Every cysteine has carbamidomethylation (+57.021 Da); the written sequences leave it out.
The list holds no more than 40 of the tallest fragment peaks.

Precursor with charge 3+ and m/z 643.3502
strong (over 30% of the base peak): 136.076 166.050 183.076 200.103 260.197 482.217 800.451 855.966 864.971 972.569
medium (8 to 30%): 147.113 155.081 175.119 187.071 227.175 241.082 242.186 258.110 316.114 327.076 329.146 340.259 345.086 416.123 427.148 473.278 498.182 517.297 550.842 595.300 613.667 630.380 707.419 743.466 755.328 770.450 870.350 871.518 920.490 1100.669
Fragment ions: 200.103 (b2), 864.971 (y15 2+), 183.076 (b2-NH3), 800.451 (y14 2+), 972.569 (y8), 855.966 (y15-H2O 2+), 260.197 (y2), 920.490 (y16-NH3 2+), 1100.669 (y9), 147.113 (y1), 187.071 (internal EG), 630.380 (y5), 707.419 (y12 2+), 227.175 (internal LL), 743.466 (y6), 517.297 (y4), 871.518 (y7), 242.186 (y2-H2O), 550.842 (y9 2+), 258.110 (internal QE), 316.114 (internal EGE), 498.182 (b5-NH3), 329.146 (b3)
Hits:
  AQEGEEALKTQLLQELK (confidence 99%)
Modified residues: none
Chemical formula: C83H142N22O30
Calculated monoisotopic mass: 1927.0262 Da
Error: +1.3 ppm
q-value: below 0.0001
Protein match: CLIC N-terminal domain-containing protein (NEMVEDRAFT_v1g242968, A7S5C0)
Protein positions: 131-147
Taxon: Nematostella vectensis
Order not fixed by the main ion series: A1-Q2, G4-E5, E6-L8, Q14-E15

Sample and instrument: The sample was sourced from Nematostella vectensis. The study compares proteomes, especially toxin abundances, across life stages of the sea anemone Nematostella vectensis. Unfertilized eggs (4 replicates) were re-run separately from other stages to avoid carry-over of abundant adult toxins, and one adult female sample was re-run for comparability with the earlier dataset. Digested with trypsin. Fragmentation: HCD; instrument: Q Exactive.